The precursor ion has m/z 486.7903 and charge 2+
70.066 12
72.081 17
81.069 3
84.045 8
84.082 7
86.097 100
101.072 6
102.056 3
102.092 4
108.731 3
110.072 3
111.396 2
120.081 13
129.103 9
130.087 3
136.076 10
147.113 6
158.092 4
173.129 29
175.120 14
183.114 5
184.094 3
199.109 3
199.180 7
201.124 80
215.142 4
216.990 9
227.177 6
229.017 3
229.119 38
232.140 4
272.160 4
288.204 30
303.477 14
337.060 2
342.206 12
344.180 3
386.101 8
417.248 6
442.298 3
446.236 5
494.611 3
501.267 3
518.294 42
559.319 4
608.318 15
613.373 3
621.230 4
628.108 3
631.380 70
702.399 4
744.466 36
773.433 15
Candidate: DLILTEIR (99%)
Precursor mass error: +0.9 ppm; Share of listed intensity explained: 65%; Protein: non-specific serine/threonine protein kinase (Pak3, A0A0B4KGS4); Protein positions: 333-340; Organism: Drosophila melanogaster; Precursor neutral mass: 971.566 Da
Explained peaks:
70.066 12 n/a
72.081 17 n/a
81.069 3 n/a
84.045 8 E-H2O immonium
84.082 7 n/a
86.097 100 L/I immonium
101.072 6 n/a
102.056 3 E immonium
102.092 4 n/a
108.731 3 n/a
110.072 3 n/a
111.396 2 n/a
120.081 13 n/a
129.103 9 n/a
130.087 3 n/a
136.076 10 n/a
147.113 6 n/a
158.092 4 y1-NH3
173.129 29 n/a
175.120 14 y1
183.114 5 n/a
184.094 3 n/a
199.109 3 n/a
199.180 7 int(LI-CO)
201.124 80 a2
215.142 4 n/a
216.990 9 n/a
227.177 6 int(LI)
229.017 3 n/a
229.119 38 b2
232.140 4 n/a
272.160 4 n/a
288.204 30 y2
303.477 14 n/a
337.060 2 n/a
342.206 12 b3
344.180 3 n/a
386.101 8 n/a
417.248 6 y3
442.298 3 n/a
446.236 5 n/a
494.611 3 n/a
501.267 3 y4-NH3
518.294 42 y4
559.319 4 n/a
608.318 15 n/a
613.373 3 y5-H2O
621.230 4 n/a
628.108 3 n/a
631.380 70 y5
702.399 4 n/a
744.466 36 y6
773.433 15 n/a

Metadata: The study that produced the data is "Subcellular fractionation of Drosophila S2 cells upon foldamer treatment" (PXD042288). Species sampled: Drosophila melanogaster. Experimental condition: material: cultured cells; medium: Schneider's Drosophila medium; time: 48 h. Cleaved with trypsin. The measurements used Q Exactive HF as the mass spectrometer and HCD for fragmentation.